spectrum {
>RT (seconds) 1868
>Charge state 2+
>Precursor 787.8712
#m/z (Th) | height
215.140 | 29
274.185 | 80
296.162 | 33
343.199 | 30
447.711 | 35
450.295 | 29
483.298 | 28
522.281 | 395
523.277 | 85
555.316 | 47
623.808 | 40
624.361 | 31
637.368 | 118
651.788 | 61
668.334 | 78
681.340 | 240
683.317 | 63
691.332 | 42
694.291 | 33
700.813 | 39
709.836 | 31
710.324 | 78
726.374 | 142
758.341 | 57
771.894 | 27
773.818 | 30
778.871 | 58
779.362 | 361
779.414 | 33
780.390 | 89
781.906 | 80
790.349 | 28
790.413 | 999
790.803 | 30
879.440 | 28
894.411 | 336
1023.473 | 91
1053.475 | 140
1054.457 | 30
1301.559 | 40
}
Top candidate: RHIDQEDFMEVR (prob. 90%)
Formula: C66H103N21O22S
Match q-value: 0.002
Precursor neutral mass: 1573.728 Da
Identified fragments:
mz,ion
274.185,y2
681.340,y5
1053.475,y8
709.836,y11++
522.281,b4
894.411,b7
447.711,b7++
1301.559,b10
700.813,b11++
1023.473,b8-H2O
778.871,precursor-H2O++
779.362,precursor-NH3++

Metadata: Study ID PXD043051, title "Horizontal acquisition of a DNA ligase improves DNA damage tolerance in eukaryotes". Sample organism: Adineta vaga. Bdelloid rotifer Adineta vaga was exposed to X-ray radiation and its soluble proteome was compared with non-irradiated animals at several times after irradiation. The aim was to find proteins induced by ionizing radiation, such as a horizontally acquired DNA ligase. Recorded for this sample: material: whole animal soluble protein extract. Enzyme used for proteolysis: trypsin. The instrument in this experiment was timsTOF Pro.